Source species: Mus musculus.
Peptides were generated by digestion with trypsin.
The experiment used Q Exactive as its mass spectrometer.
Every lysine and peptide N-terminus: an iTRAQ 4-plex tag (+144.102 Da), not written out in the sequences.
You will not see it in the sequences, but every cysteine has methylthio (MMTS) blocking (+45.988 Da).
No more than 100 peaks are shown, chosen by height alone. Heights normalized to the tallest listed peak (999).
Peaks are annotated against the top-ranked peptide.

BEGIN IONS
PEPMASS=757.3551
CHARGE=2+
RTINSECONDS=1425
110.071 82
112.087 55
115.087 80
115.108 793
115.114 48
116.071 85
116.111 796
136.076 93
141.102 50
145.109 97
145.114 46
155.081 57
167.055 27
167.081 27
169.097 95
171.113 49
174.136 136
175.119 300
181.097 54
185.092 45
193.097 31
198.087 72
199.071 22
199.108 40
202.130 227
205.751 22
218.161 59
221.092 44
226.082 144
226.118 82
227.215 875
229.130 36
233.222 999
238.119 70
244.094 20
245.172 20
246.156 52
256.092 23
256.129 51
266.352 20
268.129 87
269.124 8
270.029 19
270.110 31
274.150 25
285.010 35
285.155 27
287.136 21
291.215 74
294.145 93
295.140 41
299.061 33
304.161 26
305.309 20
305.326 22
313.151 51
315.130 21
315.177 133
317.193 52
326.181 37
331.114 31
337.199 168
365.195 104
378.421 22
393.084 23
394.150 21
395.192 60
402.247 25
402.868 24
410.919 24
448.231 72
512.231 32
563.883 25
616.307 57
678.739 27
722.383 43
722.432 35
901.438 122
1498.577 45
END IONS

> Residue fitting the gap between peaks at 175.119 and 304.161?
Measured gap 129.042 versus residue mass 129.043: a match to glutamate (E).

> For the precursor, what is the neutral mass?
First m/z − 1.00728, then × 2: 1512.696 Da.

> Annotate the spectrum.
175.119 (y1) | 304.161 (y2) | 616.307 (y6) | 901.438 (y9) | 202.130 (b1) | 365.195 (b2) | 512.231 (b3) | 287.136 (y2-NH3) | 448.231 (b3-CH4SO) | 174.136 (a1) | 337.199 (a2) | 226.118 (int PAG) | 238.119 (int SPA-H2O) | 256.129 (int SPA) | 313.151 (int SPAG) | 112.087 (imm. R-NH3) | 136.076 (imm. Y) | 145.109 (cleaved tag) | 115.108 (tag reporter) | 115.114 (tag reporter) | 116.111 (tag reporter)

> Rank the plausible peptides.
GYM(ox)TPTSPAGSER
Estimated probability: 99%
Next best: n/a